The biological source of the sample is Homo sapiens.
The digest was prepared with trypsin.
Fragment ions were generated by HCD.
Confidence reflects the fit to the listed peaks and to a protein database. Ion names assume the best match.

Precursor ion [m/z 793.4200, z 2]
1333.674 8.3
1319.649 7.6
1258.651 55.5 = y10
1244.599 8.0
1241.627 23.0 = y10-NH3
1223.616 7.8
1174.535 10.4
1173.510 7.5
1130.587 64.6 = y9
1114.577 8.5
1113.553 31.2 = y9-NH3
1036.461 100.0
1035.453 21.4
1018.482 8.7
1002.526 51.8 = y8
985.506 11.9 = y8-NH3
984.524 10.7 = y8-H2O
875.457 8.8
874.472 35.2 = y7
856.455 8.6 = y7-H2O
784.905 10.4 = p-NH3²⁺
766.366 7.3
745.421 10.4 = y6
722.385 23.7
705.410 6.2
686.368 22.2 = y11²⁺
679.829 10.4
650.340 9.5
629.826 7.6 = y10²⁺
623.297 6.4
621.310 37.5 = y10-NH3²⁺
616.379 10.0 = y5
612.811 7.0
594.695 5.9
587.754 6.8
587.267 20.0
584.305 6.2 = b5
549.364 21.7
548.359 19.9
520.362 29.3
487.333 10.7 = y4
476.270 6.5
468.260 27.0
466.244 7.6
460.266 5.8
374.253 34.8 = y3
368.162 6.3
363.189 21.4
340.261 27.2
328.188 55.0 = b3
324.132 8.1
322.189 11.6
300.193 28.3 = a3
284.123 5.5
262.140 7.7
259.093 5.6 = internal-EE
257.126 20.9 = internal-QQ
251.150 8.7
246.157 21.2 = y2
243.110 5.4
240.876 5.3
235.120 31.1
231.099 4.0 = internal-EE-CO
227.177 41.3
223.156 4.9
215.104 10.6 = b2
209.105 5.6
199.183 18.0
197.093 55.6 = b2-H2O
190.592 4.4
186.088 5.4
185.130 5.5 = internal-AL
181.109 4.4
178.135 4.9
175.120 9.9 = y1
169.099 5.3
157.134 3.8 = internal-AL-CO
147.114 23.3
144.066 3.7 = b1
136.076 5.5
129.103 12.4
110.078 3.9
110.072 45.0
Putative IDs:
1) [Acetyl]-TALQQQEEEIKAR (prob. 99%)
Chemical formula: C66H112N20O25
Precursor mass error: +9.3 ppm
Matched intensity: 47%
Source protein: KN motif and ankyrin repeat domain-containing protein 4 (KANK4, Q5T7N3)
Protein positions: 368-380
Observed mass: 1584.825 Da
Residues whose order the peaks leave open: none